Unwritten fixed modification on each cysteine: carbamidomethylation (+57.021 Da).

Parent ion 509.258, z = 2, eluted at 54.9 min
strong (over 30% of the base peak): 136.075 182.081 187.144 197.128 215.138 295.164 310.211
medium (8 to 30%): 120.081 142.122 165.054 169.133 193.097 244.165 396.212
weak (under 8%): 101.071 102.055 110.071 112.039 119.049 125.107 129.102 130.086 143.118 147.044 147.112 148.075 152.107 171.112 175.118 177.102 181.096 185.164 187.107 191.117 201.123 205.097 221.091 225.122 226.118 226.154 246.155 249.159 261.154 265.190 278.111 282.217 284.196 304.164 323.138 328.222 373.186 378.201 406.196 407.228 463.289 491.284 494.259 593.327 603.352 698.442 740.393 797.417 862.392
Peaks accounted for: y1 = 147.11; y2 = 244.17; y3 = 407.23; y4 = 494.26; y5 = 593.33; y6 = 740.39; y7 = 797.42; b2 = 221.09; b3 = 278.11; y1-H2O = 129.10; y1-NH3 = 130.09; y2-H2O = 226.15; a2 = 193.10; immonium F = 120.08; immonium Y = 136.08
Leading candidate: GYGFVSYPK - confident
Modified residues: none
Intensity explained: 18%
Cleavages seen: 7 of 8

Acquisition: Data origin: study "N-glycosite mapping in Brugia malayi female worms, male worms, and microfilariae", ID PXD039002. Taxon: Brugia malayi. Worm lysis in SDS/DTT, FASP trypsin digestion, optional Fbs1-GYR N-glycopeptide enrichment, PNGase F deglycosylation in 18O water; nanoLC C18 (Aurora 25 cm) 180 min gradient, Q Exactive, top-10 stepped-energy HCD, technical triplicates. Sample conditions: material: microfilariae; time: microfilariae; treatment: PNGase F deglycosylation in 18O water; extract: total tryptic peptides (no enrichment). The digest was prepared with trypsin. Run on Q Exactive, fragmented with HCD.